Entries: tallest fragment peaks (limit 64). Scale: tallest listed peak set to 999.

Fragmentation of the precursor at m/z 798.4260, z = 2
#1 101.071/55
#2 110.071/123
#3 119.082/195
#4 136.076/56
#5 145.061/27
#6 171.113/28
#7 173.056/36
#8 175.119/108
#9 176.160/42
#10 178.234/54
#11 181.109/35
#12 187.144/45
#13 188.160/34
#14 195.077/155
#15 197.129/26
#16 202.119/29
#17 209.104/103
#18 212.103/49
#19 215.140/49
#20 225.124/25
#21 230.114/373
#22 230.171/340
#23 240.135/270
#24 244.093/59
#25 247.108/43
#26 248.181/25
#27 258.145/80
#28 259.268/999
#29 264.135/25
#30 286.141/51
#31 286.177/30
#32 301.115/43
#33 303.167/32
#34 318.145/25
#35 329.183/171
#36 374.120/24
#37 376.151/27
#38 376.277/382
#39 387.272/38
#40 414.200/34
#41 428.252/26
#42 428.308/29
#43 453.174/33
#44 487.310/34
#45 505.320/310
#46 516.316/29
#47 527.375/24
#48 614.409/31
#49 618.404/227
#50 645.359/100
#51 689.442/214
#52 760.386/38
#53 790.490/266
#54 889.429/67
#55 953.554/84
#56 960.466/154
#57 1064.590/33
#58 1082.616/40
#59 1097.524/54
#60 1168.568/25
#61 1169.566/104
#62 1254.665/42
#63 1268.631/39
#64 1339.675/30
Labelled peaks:
376.28 → y1 +K[TMT6plex]
505.32 → y2 +E
618.40 → y3 +L
689.44 → y4 +A
790.49 → y5 +T
953.55 → y6 +Y
230.11 → b2 +TQ
487.31 → y2-H2O
1064.59 → y7-NH3
212.10 → b2-H2O
202.12 → a2
286.14 → internal LGD
286.18 → internal TAL
301.12 → internal GDQ
414.20 → internal QLGD
101.07 → Q immonium
136.08 → Y immonium
230.17 → whole tag
Interpretation: TQLGDQYTALEK[TMT6plex]
Certainty: 99%
Other candidates: none in contention
Chemical formula: C67[13C]4H115N16[15N]O24; Monoisotopic mass: 1594.8405 Da; Intensity explained: 41%; Measured neutral mass: 1594.837 Da

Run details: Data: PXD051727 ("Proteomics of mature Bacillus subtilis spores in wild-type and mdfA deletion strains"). The sample analysed here came from Bacillus subtilis PY79. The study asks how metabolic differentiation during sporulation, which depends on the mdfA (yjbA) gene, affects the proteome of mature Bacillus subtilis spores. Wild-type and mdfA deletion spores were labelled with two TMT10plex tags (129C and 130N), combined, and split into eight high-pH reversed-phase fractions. Conditions of this sample: strain: PY79; material: mature spores; extract: high pH reversed-phase peptide fraction; fraction: 1. Digestion of the proteins employed trypsin. These spectra were measured on Orbitrap Fusion.